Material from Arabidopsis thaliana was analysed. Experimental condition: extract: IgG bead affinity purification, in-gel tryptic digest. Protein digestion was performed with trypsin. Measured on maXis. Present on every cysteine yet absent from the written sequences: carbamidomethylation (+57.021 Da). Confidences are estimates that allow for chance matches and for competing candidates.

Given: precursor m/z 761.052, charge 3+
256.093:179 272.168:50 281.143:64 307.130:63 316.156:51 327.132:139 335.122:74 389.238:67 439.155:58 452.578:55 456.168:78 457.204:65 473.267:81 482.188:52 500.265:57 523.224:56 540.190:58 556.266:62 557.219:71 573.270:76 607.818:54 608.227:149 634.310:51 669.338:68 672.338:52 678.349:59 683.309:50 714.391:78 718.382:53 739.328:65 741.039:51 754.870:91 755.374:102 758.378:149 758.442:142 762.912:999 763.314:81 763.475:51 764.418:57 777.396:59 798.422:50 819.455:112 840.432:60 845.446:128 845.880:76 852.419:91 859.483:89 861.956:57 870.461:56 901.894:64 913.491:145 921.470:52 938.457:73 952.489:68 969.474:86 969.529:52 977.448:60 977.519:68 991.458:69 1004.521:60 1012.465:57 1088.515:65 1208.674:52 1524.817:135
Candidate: [+26.0157]-DNAETSIPPLLLSLSGDHGYR (prob. 35%)
Interpreted peaks:
* 256.093 = b2
* 327.132 = b3
* 456.168 = b4
* 540.190 = b5-NH3
* 557.219 = b5
* 714.391 = y13(2+)
* 739.328 = b7-H2O
* 755.374 = precursor-NH3(3+)
* 762.912 = y14(2+)
* 819.455 = y15(2+)
* 913.491 = y17(2+)
* 991.458 = y9
* 1004.521 = y19-H2O(2+)
* 1524.817 = y14